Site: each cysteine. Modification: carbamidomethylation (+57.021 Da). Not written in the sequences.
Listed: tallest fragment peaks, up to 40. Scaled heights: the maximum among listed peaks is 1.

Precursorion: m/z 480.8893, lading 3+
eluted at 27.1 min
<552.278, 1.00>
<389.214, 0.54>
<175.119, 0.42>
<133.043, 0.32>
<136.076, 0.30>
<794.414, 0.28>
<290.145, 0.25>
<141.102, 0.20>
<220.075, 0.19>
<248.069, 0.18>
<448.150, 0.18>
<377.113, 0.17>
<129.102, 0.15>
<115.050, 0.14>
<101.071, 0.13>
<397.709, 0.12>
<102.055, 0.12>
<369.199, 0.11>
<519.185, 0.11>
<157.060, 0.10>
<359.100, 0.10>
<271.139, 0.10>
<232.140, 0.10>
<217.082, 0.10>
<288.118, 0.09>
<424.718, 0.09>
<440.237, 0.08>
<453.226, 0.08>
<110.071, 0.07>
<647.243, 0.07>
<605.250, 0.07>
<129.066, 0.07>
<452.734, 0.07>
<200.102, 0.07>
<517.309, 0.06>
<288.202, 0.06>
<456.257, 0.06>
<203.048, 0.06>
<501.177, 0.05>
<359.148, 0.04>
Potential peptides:
  CSEAAQK[+114.0429]YVDR, very high, 99%
PTMs: a diglycine remnant of ubiquitin on K7; Molecular formula: C58H93N19O22S; Intensity explained: 78%; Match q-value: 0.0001; Protein: Heme oxygenase 2 (Hmox2, O70252); Species: Mus musculus; Neutral mass: 1439.646 Da; Order not fixed by the main ion series: C1-S2
Identified fragments:
<552.278, 1.00> [y4]
<389.214, 0.54> [y3]
<175.119, 0.42> [y1]
<133.043, 0.32> [a1]
<136.076, 0.30> [Y immonium]
<794.414, 0.28> [y5]
<290.145, 0.25> [y2]
<141.102, 0.20> [?]
<220.075, 0.19> [a2]
<248.069, 0.18> [b2]
<448.150, 0.18> [b4]
<377.113, 0.17> [b3]
<129.102, 0.15> [?]
<115.050, 0.14> [?]
<101.071, 0.13> [Q immonium]
<397.709, 0.12> [y5 2+]
<102.055, 0.12> [E immonium]
<369.199, 0.11> [?]
<519.185, 0.11> [b5]
<157.060, 0.10> [?]
<359.100, 0.10> [b3-H2O]
<271.139, 0.10> [internal-AAQ]
<232.140, 0.10> [?]
<217.082, 0.10> [internal-SE]
<288.118, 0.09> [internal-SEA]
<424.718, 0.09> [?]
<440.237, 0.08> [?]
<453.226, 0.08> [y6-NH3 2+]
<110.071, 0.07> [?]
<647.243, 0.07> [b6]
<605.250, 0.07> [?]
<129.066, 0.07> [?]
<452.734, 0.07> [y6-H2O 2+]
<200.102, 0.07> [internal-AQ]
<517.309, 0.06> [?]
<288.202, 0.06> [?]
<456.257, 0.06> [?]
<203.048, 0.06> [?]
<501.177, 0.05> [b5-H2O]
<359.148, 0.04> [?]

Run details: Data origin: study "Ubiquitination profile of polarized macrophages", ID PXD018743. The sample derives from Mus musculus. Experimental condition: material: macrophages; treatment: vehicle (PBS); extract: K-ε-GG ubiquitin remnant peptide enrichment. The protease here was trypsin. Instrument = Q Exactive; fragmentation = HCD.